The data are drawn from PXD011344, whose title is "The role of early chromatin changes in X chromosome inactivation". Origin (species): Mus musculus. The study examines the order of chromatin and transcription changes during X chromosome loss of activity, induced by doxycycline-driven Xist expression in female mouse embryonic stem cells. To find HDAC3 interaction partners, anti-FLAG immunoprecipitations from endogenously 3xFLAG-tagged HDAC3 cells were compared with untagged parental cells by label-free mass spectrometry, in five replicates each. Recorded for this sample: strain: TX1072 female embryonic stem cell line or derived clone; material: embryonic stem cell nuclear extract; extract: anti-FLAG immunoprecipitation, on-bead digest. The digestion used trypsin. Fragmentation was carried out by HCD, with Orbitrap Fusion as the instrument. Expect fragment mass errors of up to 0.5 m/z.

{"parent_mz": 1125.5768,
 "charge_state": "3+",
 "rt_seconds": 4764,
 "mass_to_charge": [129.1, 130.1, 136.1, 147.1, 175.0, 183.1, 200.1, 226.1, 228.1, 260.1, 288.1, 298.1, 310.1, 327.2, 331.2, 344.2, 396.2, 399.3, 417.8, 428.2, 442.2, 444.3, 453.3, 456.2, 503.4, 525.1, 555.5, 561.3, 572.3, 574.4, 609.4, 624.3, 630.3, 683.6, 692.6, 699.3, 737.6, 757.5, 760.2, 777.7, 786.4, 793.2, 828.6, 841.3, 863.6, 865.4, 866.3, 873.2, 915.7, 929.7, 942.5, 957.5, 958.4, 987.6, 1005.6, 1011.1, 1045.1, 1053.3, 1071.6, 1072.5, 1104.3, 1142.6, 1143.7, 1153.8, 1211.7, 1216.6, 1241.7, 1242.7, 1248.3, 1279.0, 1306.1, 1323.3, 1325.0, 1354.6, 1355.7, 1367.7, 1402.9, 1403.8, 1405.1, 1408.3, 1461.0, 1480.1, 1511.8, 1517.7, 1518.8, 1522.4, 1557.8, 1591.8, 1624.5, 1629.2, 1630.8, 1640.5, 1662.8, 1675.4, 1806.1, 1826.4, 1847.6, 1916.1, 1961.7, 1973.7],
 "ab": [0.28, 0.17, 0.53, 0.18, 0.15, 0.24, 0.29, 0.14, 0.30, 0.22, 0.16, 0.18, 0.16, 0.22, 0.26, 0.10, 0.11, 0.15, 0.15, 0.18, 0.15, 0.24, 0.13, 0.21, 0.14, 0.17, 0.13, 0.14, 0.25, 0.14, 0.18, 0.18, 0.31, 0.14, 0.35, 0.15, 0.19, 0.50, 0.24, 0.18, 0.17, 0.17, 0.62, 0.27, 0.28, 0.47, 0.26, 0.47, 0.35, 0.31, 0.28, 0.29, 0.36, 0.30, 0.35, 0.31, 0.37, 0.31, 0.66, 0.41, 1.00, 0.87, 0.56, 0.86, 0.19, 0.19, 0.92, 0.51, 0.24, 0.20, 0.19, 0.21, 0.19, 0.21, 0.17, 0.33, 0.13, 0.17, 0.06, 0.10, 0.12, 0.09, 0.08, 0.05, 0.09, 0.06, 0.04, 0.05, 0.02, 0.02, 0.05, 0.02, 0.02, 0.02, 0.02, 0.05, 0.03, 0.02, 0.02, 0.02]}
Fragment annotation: 1241.7 is y12; 1142.6 is y11; 1071.6 is y10; 828.6 is y8; 1143.7 is y11 isotope; 136.1 is immonium Y; 1242.7 is y12 isotope; 757.5 is y7; 873.2 is b17^2; 1367.7 is y26^2; 1011.1 is b19^2; 929.7 is b18^2; 228.1 is b2; 200.1 is a2; 957.5 is y9; 129.1 is y1-H2O; 331.2 is y3; 572.3 is y5 or y11^2; 444.3 is y4; 260.1 is y2; 327.2 is b3; 456.2 is b4; 1211.7 is b12-NH3; 147.1 is y1; 310.1 is b3-NH3; 699.3 is b7; 555.5 is y5-NH3; 1630.8 is y15; 1517.7 is y14
Likeliest peptide: QVVESVGNQMGVGKESDIYIVANEAGQQLALK
Match confidence: probable, 95%
Modifications: none
Precursor mass error: -3.0 ppm
Backbone bonds with an ion: 18 of 31
Source protein: Serine/threonine-protein kinase RIO2 (Riok2, Q9CQS5)
Organism: Mus musculus
Residues the ladder does not order: Q1-V2, S5-V6, N8-D17, G26-Q28